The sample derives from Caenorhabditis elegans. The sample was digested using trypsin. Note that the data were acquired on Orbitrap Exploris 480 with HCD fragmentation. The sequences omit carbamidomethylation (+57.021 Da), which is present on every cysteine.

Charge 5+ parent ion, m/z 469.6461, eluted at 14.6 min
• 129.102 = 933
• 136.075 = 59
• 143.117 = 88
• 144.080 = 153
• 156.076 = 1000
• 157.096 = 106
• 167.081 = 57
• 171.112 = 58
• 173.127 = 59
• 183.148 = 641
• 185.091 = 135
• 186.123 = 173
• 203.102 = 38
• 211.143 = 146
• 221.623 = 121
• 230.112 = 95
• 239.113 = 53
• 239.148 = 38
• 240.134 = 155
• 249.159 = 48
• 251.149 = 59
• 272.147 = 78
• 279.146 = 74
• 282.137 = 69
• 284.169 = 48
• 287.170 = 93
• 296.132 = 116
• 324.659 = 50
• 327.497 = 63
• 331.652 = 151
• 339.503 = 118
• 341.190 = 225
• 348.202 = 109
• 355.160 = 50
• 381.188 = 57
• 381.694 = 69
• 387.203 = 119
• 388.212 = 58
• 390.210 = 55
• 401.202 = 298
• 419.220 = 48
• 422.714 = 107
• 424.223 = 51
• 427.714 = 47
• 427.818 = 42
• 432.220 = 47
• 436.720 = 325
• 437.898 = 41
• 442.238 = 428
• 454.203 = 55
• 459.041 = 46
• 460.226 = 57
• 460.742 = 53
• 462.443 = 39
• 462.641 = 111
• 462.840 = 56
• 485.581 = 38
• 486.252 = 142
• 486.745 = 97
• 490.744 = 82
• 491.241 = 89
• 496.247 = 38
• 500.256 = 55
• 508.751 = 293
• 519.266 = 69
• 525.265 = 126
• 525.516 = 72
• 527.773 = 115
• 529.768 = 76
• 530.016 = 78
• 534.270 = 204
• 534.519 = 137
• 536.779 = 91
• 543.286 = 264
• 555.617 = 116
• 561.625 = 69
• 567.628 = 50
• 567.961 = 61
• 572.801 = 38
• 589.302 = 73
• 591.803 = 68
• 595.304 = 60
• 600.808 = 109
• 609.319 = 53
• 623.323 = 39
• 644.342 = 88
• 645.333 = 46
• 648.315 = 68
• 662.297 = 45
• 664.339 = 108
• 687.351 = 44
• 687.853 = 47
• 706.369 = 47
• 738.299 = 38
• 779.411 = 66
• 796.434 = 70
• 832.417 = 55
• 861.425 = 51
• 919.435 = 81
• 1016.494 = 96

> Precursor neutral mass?
The m/z less the proton mass (1.00728), all multiplied by 5, is 2343.194 Da.

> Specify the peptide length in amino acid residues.
Number of residues: 23.

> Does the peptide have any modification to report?
The answer is no.

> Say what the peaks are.
y1 at 156.076, a2 at 183.148, y4 at 442.238, b9²⁺ at 436.720, b8²⁺ at 401.202, y10²⁺ at 508.751, y5 at 543.286, y3 at 341.190, internal-GK at 186.123, b2 at 211.143, b10²⁺ at 486.252, internal-PS at 185.091, y4²⁺ at 221.623, y10³⁺ at 339.503, b11-H2O²⁺ at 527.773, b12²⁺ at 600.808, b3 at 348.202, b7 at 664.339, internal-PS-CO at 157.096, y10 at 1016.494, internal-TQ at 230.112, internal-TGK at 287.170, b11²⁺ at 536.779, internal-AV-CO at 143.117, y9 at 919.435, y5²⁺ at 272.147, b6-H2O at 589.302, b12-H2O²⁺ at 591.803, b17³⁺ iso1 at 567.961, internal-IH at 251.149, internal-AV at 171.112, y9²⁺ at 460.226, internal-PS-H2O at 167.081, y8 at 832.417, internal-HT at 239.113, y4-H2O at 424.223, b17³⁺ at 567.628, y2 at 284.169, b9-H2O²⁺ at 427.714, y13²⁺ iso1 at 687.853, y13²⁺ at 687.351, internal-TT at 203.102, y11²⁺ at 572.801

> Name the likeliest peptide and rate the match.
PIHTSAGHAVTQKPSSTTTTGKH (very high)

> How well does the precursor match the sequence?
The calculated m/z equals 469.6459; accordingly, the error equals +0.4 ppm.

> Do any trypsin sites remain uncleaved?
1; cleavage was missed after K22.

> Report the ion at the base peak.
You are looking at y1 at m/z 156.076, which corresponds to the last residue (H), charge 1+.

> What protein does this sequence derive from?
Stress-induced protein 1 (sip-1, Q20363), residues 137 to 159.